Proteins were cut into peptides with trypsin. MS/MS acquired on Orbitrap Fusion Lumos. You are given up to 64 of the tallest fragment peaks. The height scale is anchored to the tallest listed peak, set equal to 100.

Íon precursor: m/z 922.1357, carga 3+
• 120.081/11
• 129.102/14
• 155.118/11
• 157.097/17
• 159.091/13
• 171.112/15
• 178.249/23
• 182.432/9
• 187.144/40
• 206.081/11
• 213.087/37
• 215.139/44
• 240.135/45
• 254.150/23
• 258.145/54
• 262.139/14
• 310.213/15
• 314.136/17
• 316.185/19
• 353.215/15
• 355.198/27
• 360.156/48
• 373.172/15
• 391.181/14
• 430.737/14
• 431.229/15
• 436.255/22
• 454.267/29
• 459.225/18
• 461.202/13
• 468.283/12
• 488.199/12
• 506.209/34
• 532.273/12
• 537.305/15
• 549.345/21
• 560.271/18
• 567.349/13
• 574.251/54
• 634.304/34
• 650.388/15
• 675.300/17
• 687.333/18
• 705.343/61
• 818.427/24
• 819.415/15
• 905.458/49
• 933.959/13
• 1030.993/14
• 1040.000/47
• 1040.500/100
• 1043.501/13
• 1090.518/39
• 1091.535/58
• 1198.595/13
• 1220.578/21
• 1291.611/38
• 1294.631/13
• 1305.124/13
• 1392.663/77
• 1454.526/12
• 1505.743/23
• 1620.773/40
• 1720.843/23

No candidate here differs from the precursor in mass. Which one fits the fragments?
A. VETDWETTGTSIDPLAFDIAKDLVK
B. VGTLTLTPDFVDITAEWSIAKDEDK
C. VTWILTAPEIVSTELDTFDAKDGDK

Answer: B
Matched b and y ions per candidate: 0 for A, 18 for B and 1 for C.

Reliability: 0.99
Annotated peaks:
| m/z | ion |
|---|---|
| 262.139 | y2 |
| 391.181 | y3 |
| 506.209 | y4 |
| 634.304 | y5 |
| 705.343 | y6 |
| 818.427 | y7 |
| 905.458 | y8 |
| 1091.535 | y9 |
| 1220.578 | y10 |
| 1291.611 | y11 |
| 1392.663 | y12 |
| 1505.743 | y13 |
| 1620.773 | y14 |
| 933.959 | y16(2+) |
| 1040.000 | y18(2+) |
| 1090.518 | y19(2+) |
| 157.097 | b2 |
| 258.145 | b3 |
| 373.172 | y3-H2O |
| 488.199 | y4-H2O |
| 687.333 | y6-H2O |
| 1030.993 | y18-H2O(2+) |
| 240.135 | b3-H2O |
| 353.215 | b4-H2O |
| 454.267 | b5-H2O |
| 567.349 | b6-H2O |
| 129.102 | a2 |
| 187.144 | int. TL-CO |
| 213.087 | int. PD |
| 215.139 | int. TL |
| 314.136 | int. TPD |
| 316.185 | int. TLT |
| 360.156 | int. PDF |
| 459.225 | int. PDFV |
| 461.202 | int. TPDF |
| 574.251 | int. PDFVD |
| 120.081 | imm. F |
| 159.091 | imm. W |
| 1040.500 | y18(2+) iso1 |